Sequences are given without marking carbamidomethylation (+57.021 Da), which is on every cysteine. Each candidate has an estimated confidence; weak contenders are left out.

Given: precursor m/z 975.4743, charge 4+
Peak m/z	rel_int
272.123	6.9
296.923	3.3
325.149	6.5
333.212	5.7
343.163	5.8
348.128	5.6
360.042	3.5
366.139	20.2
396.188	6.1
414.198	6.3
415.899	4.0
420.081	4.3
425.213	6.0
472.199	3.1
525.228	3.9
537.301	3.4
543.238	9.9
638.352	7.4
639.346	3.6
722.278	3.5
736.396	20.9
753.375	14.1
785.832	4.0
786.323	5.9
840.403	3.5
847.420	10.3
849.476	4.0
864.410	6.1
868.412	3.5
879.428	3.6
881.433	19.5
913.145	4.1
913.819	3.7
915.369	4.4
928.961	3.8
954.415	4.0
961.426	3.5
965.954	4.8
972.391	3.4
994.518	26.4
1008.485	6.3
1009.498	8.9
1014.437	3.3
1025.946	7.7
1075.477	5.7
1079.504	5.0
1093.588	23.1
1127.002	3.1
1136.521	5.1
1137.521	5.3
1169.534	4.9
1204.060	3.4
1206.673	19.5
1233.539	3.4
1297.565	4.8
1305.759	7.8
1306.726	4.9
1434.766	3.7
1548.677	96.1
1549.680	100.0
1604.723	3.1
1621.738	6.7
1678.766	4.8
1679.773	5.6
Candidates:
#1 EAAAAEPPRENGLDEAGPGDETTGQEVIVIQDTGFSVK isolated at M+1 0.90
Formula: C165H261N45O64
Theoretical neutral mass: 3896.8552 Da
Intensity explained: 33%
Bond coverage: 16 of 37
Protein: Clustered mitochondria protein homolog (CLUH, O75153)
Location: 14-51
Species: Homo sapiens
Observed mass: 3897.868 Da (M+1 peak)
Stretches of unproven order: E1-A3, P7-N11, G12-A16, P18-Q25, E26-V27, G34-F35, S36-K38
Interpreted peaks: 994.518 y9 | 1093.588 y10 | 881.433 y8 | 1206.673 y11 | 753.375 y7 | 543.238 b6 | 638.352 y6 | 272.123 b3 | 1621.738 b16 | 325.149 b4-H2O | 414.198 b5 | 864.410 y8-NH3 | 396.188 b5-H2O | 343.163 b4 | 333.212 y3 | 1679.773 b17 isotope | 1137.521 b11 isotope | 1136.521 b11 | 1678.766 b17 | 525.228 b6-H2O | 1434.766 y13 | 537.301 y5 | 1604.723 b16-NH3

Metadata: Species listed for the study: Homo sapiens and Mus musculus. Proteins were digested with trypsin. Measured on Q Exactive.